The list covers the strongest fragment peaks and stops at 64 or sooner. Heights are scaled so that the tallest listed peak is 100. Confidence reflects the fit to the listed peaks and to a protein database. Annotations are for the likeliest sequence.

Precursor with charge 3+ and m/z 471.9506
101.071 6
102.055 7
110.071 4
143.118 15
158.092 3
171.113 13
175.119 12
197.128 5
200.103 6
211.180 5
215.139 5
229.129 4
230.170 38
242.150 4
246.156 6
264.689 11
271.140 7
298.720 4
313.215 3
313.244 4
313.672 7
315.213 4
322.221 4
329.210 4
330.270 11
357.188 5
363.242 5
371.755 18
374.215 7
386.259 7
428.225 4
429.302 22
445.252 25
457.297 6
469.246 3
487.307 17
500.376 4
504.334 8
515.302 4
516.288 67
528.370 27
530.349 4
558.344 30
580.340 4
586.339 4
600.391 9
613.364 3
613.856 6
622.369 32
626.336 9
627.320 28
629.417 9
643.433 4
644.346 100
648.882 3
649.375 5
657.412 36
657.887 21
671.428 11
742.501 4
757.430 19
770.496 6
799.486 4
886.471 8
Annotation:
mz,ion
175.119,y1
246.156,y2
374.215,y3
445.252,y4
516.288,y5
644.346,y6
757.430,y7
886.471,y8
622.369,y9^2
657.887,y10^2
171.113,b2
528.370,b3
264.689,b3^2
657.412,b4
329.210,b4^2
770.496,b5
158.092,y1-NH3
229.129,y2-NH3
357.188,y3-NH3
428.225,y4-NH3
627.320,y6-NH3
613.364,y9-H2O^2
613.856,y9-NH3^2
648.882,y10-H2O^2
649.375,y10-NH3^2
143.118,a2
500.376,a3
629.417,a4
742.501,a5
200.103,internal QA
242.150,internal LQ
271.140,internal QAA
429.302,internal AK[TMT6plex]
487.307,internal K[TMT6plex]E
558.344,internal AK[TMT6plex]E
600.391,internal K[TMT6plex]EL
671.428,internal AK[TMT6plex]EL
101.071,immonium Q
102.055,immonium E
230.170,whole tag
Leading candidate: VAK[TMT6plex]ELQAAQAR
Confidence in the match: 99%
Modifications: a TMT 6/10/11-plex tag on K3 | Intensity explained: 82% | Backbone bonds with an ion: 10 of 10 | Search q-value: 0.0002 | Source protein: Apolipoprotein E (NOP53, A0ABI7Y5R7) | Position in protein: 324-334 | Taxon: Felis catus | Neutral mass: 1412.830 Da

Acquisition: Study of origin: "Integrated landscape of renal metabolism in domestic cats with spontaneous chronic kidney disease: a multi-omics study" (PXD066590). Species: Felis catus. Sample details: material: kidney medulla. Protease for the digest: trypsin. The experiment used Orbitrap Fusion Lumos as its mass spectrometer.